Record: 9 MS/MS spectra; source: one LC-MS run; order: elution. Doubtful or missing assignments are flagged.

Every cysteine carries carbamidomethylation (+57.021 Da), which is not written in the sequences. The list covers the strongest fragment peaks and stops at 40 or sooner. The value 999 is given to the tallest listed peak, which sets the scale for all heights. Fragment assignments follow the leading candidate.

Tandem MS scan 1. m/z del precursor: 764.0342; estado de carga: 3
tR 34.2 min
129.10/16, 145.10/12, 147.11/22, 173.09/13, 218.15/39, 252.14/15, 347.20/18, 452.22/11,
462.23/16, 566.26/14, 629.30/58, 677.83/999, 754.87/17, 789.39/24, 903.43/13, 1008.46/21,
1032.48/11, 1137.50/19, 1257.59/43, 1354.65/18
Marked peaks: y1+ at 147.11, y20-NH3++ at 1008.46
Putative peptide: EKAETSEATTGASETSYTALDK (prob. 0.60)

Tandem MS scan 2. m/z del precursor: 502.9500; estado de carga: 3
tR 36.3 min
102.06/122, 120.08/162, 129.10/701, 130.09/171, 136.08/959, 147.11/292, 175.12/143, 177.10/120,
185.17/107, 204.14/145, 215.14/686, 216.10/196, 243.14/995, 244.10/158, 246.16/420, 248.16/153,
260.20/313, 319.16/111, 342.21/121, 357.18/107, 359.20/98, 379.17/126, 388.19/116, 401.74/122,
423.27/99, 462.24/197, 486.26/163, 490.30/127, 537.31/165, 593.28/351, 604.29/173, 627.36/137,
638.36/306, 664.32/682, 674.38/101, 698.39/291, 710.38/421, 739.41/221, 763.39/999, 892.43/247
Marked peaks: y1+ at 147.11, y2+ at 248.16, y4+ at 490.30, y6+ at 710.38, b6+ at 627.36, b7+ at 698.39, y1-H2O+ at 129.10, y1-NH3+ at 130.09, y3-H2O+ at 359.20, imm E at 102.06, imm Y at 136.08
Putative peptide: KIEQAGAVGYIETK (prob. 0.90)

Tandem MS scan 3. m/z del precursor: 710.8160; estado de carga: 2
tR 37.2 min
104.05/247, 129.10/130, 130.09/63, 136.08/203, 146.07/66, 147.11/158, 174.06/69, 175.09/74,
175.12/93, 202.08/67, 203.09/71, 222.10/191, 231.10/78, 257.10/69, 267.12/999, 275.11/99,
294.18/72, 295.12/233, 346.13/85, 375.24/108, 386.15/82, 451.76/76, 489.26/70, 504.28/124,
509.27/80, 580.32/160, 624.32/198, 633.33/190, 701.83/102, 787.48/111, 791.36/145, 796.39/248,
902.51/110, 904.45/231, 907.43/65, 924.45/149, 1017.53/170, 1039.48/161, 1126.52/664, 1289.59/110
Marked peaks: y1+ at 175.12, y3+ at 375.24, y4+ at 504.28, y5+ at 633.33, y6+ at 796.39, y7+ at 924.45, y8+ at 1039.48, y9+ at 1126.52, y10+ at 1289.59, b2+ at 295.12, y7-NH3+ at 907.43, a2+ at 267.12, EES internal at 346.13, imm M at 104.05, imm Y at 136.08
Putative peptide: MYSDQYEESIR (prob. 0.99)

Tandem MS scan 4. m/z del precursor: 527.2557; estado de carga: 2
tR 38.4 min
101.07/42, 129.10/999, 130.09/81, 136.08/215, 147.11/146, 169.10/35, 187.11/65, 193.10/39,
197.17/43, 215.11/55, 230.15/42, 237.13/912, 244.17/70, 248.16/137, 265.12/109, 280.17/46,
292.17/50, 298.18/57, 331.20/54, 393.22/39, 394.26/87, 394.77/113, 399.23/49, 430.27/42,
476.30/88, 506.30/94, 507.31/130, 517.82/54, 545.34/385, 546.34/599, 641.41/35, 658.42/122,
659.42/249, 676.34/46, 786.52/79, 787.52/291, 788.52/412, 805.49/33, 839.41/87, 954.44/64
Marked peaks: y1+ at 147.11, y2+ at 244.17, y3+ at 331.20, y4+ at 430.27, y6+ at 676.34, y7+ at 839.41, y8+ at 954.44, b2+ at 215.11, y1-H2O+ at 129.10, y1-NH3+ at 130.09, a2+ at 187.11, imm Y at 136.08
Putative peptide: VDYMDVSPK (prob. 0.90)
Probable second peptide in the scan: TYKIPSLTK (2+, m/z 525.82): y2+ at 248.16, b2+ at 265.12, b3+ at 393.22, b4+ at 506.30, y5+ at 545.34, y6+ at 658.42, y7+ at 786.52

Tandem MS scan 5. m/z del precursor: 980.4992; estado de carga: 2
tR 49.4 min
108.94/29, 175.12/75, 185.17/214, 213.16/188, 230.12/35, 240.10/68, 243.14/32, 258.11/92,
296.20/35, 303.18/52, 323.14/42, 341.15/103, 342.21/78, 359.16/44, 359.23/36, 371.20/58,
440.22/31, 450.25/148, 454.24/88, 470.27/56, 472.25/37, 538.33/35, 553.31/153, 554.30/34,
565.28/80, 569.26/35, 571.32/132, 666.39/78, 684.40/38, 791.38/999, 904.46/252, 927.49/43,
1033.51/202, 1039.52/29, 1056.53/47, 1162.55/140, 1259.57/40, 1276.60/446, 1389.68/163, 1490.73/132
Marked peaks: y1+ at 175.12, y2+ at 303.18, y3+ at 450.25, y4+ at 565.28, y6+ at 791.38, y7+ at 904.46, y8+ at 1033.51, y9+ at 1162.55, y10+ at 1276.60, y11+ at 1389.68, y12+ at 1490.73, b2+ at 213.16, b3+ at 342.21, b4+ at 470.27, b5+ at 571.32, b6+ at 684.40, b8+ at 927.49, b9+ at 1056.53, y10-NH3+ at 1259.57, b5-H2O+ at 553.31, b6-H2O+ at 666.39, b9-NH3+ at 1039.52, a2+ at 185.17, QT internal at 230.12, EQ-H2O internal at 240.10, IE internal at 243.14, EQ internal at 258.11, EQT-H2O internal at 341.15, EQT internal at 359.16, IEQ internal at 371.20, IEQT internal at 472.25
Putative peptide: VIEQTINEELPEDFQR (prob. 0.99)

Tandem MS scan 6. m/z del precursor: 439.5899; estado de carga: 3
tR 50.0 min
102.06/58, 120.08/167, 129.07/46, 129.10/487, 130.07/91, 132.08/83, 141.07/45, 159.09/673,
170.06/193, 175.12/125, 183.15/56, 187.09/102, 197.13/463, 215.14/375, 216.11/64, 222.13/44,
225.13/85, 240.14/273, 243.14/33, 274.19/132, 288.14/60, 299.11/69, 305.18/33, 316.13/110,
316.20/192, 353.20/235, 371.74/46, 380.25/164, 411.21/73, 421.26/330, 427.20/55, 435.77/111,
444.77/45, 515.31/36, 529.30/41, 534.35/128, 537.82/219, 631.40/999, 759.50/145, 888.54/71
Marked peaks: y1+ at 175.12, y2+ at 274.19, y3+ at 421.26, y4+ at 534.35, y5+ at 631.40, y5++ at 316.20, y6+ at 759.50, y6++ at 380.25, y7+ at 888.54, y7++ at 444.77, y8++ at 537.82, b2+ at 243.14, y6-NH3++ at 371.74, y7-H2O++ at 435.77, y8-NH3++ at 529.30, b2-H2O+ at 225.13, b3-H2O+ at 411.21, a1+ at 102.06, a2+ at 215.14, WE-CO internal at 288.14, WE internal at 316.13, imm F at 120.08, imm W at 159.09
Putative peptide: ELWEKPLFVR (prob. 0.99)

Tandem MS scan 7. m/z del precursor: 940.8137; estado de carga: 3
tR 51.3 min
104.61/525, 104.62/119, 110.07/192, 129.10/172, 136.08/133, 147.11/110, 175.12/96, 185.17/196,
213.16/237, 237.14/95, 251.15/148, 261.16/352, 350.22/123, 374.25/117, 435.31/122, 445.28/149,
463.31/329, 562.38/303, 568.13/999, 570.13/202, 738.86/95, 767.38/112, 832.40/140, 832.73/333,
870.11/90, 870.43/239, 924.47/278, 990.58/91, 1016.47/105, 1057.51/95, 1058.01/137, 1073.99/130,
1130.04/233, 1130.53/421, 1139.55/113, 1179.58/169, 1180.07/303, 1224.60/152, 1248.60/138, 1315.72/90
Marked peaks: y1+ at 147.11, y2+ at 261.16, y3+ at 374.25, y4+ at 445.28, y22+++ at 832.40, b2+ at 213.16, b4+ at 463.31, b5+ at 562.38, b19++ at 1057.51, y1-H2O+ at 129.10, b20-H2O++ at 1130.04, b20-NH3++ at 1130.53, b21-NH3++ at 1180.07, a2+ at 185.17, a4+ at 435.31, LHV internal at 350.22, imm H at 110.07, imm Y at 136.08, y22+++ iso1 at 832.73, b19++ iso1 at 1058.01
Putative peptide: VILHVIDMSGSEGRDPYEDYVAINK (prob. 0.85); VILHVIDM(ox)SGSEGRDPFDDYLAINK (prob. 0.05)

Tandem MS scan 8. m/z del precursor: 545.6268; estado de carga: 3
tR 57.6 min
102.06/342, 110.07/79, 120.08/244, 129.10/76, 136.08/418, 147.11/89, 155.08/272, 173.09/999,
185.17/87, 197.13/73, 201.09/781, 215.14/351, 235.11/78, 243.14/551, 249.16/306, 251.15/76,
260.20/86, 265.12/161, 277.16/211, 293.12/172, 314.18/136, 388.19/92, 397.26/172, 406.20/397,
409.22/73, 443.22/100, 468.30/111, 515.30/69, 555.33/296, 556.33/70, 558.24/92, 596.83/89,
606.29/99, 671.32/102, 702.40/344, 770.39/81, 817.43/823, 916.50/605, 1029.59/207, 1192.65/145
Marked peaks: y1+ at 147.11, y2+ at 260.20, y3+ at 397.26, y4+ at 468.30, y5+ at 555.33, y6+ at 702.40, y7+ at 817.43, y7++ at 409.22, y8+ at 916.50, y9+ at 1029.59, y9++ at 515.30, y10+ at 1192.65, y10++ at 596.83, b2+ at 201.09, b3+ at 314.18, b4+ at 443.22, b5+ at 606.29, y1-H2O+ at 129.10, a2+ at 173.09, EL-CO internal at 215.14, FS internal at 235.11, EL internal at 243.14, YL-CO internal at 249.16, HL internal at 251.15, EY-CO internal at 265.12, YL internal at 277.16, EY internal at 293.12, LEY-H2O internal at 388.19, LEY internal at 406.20, imm E at 102.06, imm H at 110.07, imm F at 120.08, imm Y at 136.08
Putative peptide: AELEYLVDFSAHLK (prob. 0.99)

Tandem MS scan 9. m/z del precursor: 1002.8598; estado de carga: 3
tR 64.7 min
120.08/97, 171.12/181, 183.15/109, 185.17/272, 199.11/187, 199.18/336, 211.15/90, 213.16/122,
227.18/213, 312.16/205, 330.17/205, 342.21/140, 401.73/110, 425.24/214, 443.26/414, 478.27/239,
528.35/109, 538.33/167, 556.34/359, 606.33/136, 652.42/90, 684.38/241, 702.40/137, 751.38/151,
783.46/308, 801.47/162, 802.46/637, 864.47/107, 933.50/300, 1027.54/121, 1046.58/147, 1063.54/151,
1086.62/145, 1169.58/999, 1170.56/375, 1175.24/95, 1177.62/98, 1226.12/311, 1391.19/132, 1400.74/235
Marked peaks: y19++ at 1063.54, y21++ at 1169.58, y22++ at 1226.12, b2+ at 227.18, b3+ at 342.21, b4+ at 443.26, b5+ at 556.34, b4-H2O+ at 425.24, b5-H2O+ at 538.33, a2+ at 199.18, a5+ at 528.35, LP-CO internal at 183.15, LP internal at 211.15, IDT-H2O internal at 312.16, IDT internal at 330.17
Putative peptide: IIDTLLPDGVQIDAEKDMSEYIEASIK (prob. 0.90)

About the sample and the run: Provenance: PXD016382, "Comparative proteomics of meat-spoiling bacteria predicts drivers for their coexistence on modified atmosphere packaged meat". Experimental condition: material: bacterial cells; medium: meat simulation medium; time: exponential growth phase. The digest was prepared with trypsin. MS/MS on Q Exactive HF-X, fragmentation by HCD.